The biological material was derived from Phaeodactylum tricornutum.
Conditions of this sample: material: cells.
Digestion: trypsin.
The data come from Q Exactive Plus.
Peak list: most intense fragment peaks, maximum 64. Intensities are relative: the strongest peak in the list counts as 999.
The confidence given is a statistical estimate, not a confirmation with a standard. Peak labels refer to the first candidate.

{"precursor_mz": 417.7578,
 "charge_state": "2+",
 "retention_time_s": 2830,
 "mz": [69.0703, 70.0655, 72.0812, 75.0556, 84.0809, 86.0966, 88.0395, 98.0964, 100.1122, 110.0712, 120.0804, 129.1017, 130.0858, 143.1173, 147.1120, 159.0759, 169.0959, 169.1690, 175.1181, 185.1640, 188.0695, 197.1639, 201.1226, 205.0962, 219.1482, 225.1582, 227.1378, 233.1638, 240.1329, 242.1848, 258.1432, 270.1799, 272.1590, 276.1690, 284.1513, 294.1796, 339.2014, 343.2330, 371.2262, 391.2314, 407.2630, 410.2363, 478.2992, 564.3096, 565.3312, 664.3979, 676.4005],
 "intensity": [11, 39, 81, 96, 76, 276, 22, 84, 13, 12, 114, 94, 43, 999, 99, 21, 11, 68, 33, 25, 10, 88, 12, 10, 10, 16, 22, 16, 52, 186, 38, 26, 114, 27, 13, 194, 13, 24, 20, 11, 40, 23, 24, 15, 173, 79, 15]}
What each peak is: 147.1120: y1 | 294.1796: y2 | 407.2630: y3 | 478.2992: y4 | 565.3312: y5 | 664.3979: y6 | 270.1799: b2 | 129.1017: y1-H2O | 130.0858: y1-NH3 | 276.1690: y2-H2O | 339.2014: b3-H2O | 410.2363: b4-H2O | 143.1173: a1 | 242.1848: a2 | 159.0759: SA internal | 240.1329: VSA-H2O internal | 258.1432: VSA internal | 272.1590: SAL internal | 371.2262: VSAL internal | 72.0812: V immonium | 84.0809: K-NH3 immonium | 86.0966: L/I immonium | 120.0804: F immonium
Ranked matches:
* (cam)-IVSALFK (0.90)
Chemical formula: C40H67N9O10
Calculated mass: 833.5011 Da
Error: -0.1 ppm
Backbone bonds with an ion: 6 of 6
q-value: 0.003
Protein match: Uncharacterized protein (PHATRDRAFT_37959, B7G4J1)
Species: Phaeodactylum tricornutum
Stretches of unproven order: none